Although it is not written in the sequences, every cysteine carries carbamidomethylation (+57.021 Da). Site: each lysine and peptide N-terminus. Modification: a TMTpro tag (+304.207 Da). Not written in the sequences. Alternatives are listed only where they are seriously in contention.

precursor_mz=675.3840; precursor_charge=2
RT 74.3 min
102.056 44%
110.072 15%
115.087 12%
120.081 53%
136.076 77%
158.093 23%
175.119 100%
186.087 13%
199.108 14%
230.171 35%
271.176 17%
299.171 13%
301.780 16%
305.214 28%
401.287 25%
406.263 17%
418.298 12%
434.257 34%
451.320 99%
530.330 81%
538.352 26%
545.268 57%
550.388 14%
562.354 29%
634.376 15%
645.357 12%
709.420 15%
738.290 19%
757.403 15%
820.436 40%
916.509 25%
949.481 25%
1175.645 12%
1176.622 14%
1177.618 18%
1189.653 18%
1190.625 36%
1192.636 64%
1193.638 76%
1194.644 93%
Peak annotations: imm(E) = 102.056 | y1-NH3 = 158.093 | y1 = 175.119 | y2-NH3 = 271.176 | intact tag = 305.214 | y3 = 401.287 | a1 = 406.263 | b1 = 434.257 | y4 = 530.330 | b3 = 634.376 | y5 = 645.357 | b5 = 820.436 | y8 = 916.509 | b6 = 949.481 | b8 = 1175.645
Call: ESLADELLR 99%
Modifications: only the fixed ones | Chemical formula: C52[13C]7H101N13[15N]2O20 | Calculated monoisotopic mass: 1348.7523 Da | Bonds covered: 6 of 8 | Observed mass: 1348.753 Da | Order taken from the database: S2-L3

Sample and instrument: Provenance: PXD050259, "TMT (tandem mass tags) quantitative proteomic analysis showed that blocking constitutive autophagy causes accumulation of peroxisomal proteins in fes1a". The biological material was derived from Arabidopsis thaliana. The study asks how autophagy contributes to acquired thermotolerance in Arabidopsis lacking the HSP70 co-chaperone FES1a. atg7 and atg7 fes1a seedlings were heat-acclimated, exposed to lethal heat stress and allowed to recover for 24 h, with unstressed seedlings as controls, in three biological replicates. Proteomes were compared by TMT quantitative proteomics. Sample conditions: material: seedlings; medium: MS solid medium. Proteolysis was carried out with trypsin. Spectra from Q Exactive HF, fragmentation method HCD.